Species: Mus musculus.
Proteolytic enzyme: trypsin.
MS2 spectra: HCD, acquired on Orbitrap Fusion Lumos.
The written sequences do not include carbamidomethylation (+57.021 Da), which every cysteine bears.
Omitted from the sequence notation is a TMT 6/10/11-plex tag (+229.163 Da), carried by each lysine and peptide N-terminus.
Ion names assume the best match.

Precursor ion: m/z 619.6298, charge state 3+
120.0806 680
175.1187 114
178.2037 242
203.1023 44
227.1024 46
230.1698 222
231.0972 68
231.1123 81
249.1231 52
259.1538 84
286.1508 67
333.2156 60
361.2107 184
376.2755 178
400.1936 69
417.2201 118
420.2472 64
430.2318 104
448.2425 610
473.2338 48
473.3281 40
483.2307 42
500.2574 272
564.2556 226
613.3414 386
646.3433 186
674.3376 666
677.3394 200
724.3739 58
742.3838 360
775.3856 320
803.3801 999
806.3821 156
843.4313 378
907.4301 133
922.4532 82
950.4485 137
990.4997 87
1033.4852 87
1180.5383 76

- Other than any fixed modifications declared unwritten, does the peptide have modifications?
  Yes, oxidation on M10.

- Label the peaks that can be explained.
  120.0806 -> imm(F), 175.1187 -> y1, 203.1023 -> internal TE-28, 227.1024 -> internal PE, 230.1698 -> tag ion, 231.0972 -> internal TE, 231.1123 -> internal FT-18, 249.1231 -> internal FT, 286.1508 -> y2-17, 333.2156 -> a1, 361.2107 -> b1, 400.1936 -> y3-17, 417.2201 -> y3, 420.2472 -> a2, 430.2318 -> b2-18, 448.2425 -> b2, 500.2574 -> y4-64, 564.2556 -> y4, 613.3414 -> y5-64, 646.3433 -> a4, 674.3376 -> b4, 677.3394 -> y5, 742.3838 -> y6-64, 775.3856 -> a5, 803.3801 -> b5, 806.3821 -> y6, 843.4313 -> y7-64, 907.4301 -> y7, 922.4532 -> a6, 950.4485 -> b6, 990.4997 -> y8-64, 1033.4852 -> b7-18, 1180.5383 -> b8

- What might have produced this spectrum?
  MSPEEFTEIM(ox)NQR
How sure: 0.99

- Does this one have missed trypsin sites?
  There are none.

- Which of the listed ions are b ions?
  b1, b2, b4, b5, b6 and b8.